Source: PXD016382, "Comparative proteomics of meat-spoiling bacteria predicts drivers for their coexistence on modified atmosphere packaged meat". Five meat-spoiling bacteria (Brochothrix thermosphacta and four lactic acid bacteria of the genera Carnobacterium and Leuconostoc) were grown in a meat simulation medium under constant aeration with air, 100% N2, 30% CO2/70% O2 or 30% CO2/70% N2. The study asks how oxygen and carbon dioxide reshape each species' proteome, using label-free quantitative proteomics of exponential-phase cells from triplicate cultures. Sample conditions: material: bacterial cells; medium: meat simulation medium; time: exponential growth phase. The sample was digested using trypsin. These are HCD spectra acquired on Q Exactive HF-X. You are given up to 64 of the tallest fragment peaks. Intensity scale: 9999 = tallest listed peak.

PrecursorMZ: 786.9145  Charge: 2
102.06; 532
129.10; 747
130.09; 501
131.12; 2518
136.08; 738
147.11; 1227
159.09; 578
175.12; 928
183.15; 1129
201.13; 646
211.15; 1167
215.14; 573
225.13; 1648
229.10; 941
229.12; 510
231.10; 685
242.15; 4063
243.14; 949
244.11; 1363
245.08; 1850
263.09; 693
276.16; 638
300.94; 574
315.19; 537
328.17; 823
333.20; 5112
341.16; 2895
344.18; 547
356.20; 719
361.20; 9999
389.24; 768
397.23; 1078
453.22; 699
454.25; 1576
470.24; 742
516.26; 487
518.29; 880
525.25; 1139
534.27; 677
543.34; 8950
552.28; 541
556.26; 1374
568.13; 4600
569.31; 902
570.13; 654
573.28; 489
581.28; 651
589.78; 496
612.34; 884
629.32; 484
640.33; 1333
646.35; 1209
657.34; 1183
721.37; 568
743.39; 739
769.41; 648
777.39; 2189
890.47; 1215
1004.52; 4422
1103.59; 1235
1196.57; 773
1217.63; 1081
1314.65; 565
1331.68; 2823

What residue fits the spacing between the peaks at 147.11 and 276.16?
The distance between the peaks is 129.05, which fits the residue mass of glutamate (E), 129.04.

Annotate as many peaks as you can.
{"147.11": "y1 +K", "276.16": "y2 +E", "389.24": "y3 +L", "518.29": "y4 +E", "646.35": "y5 +Q", "777.39": "y6 +M", "890.47": "y7 +L", "1004.52": "y8 +N", "1103.59": "y9 +V", "1217.63": "y10 +N", "1331.68": "y11 +N", "242.15": "b2 +LQ", "356.20": "b3 +N", "470.24": "b4 +N", "569.31": "b5 +V", "129.10": "y1-18", "130.09": "y1-17", "629.32": "y5-17", "1314.65": "y11-17", "657.34": "y11-18^2+", "721.37": "y12-18^2+", "225.13": "b2-17", "453.22": "b4-17", "552.28": "b5-17", "328.17": "internal NNV", "102.06": "E immonium"}

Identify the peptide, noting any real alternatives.
LQNNVNLMQELEK - secure

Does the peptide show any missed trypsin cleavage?
It has none.

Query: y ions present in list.
y1, y2, y3, y4, y5, y6, y7, y8, y9, y10 and y11.

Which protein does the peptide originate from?
Signal recognition particle receptor FtsY (ftsY, A0AB35FYC7, Leuconostoc gelidum), residues 277 to 289 (shared; other genes: 1).

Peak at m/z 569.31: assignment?
mz=569.31; ion=b5; description=the first 5 residues (LQNNV), charge 1+